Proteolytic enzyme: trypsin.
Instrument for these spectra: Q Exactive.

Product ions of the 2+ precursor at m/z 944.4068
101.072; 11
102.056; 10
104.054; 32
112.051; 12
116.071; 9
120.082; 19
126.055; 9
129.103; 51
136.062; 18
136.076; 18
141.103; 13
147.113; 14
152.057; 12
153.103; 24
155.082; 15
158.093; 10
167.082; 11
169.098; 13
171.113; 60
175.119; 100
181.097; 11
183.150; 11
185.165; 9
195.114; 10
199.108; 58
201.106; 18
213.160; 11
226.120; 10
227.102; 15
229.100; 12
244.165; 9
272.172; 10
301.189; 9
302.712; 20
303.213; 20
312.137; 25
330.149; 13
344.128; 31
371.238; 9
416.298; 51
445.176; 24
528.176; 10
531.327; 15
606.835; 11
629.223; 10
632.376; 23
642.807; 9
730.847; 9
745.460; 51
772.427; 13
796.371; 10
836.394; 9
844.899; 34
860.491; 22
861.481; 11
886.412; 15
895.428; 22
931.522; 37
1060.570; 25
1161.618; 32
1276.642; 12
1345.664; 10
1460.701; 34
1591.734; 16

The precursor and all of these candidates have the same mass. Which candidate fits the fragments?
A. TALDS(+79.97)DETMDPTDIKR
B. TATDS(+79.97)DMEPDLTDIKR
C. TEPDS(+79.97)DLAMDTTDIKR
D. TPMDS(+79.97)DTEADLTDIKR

It is D, TPMDS(+79.97)DTEADLTDIKR.

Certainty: confident
Fragment annotation:
- y1, 175.12
- a2, 171.11
- b2, 199.11
- y6, 745.46
- y3, 416.30
- y8, 931.52
- y15-H3PO4^2, 844.90
- y13-H3PO4, 1460.70
- y10, 1161.62
- imm M, 104.05
- int(PMD), 344.13
- b3-H2O, 312.14
- y9, 1060.57
- b4, 445.18
- y5, 632.38
- y7, 860.49
- precursor-H3PO4^2, 895.43
- y2, 303.21
- int(PM-CO), 201.11
- y14-H3PO4, 1591.73
- y4, 531.33
- b3, 330.15
- int(PM), 229.10
- y11, 1276.64
- b2-H2O, 181.10
- imm E, 102.06
- y1-NH3, 158.09
- b6-H3PO4, 629.22
- y14-H3PO4^2, 796.37
- y12-H3PO4, 1345.66
- y13-H3PO4^2, 730.85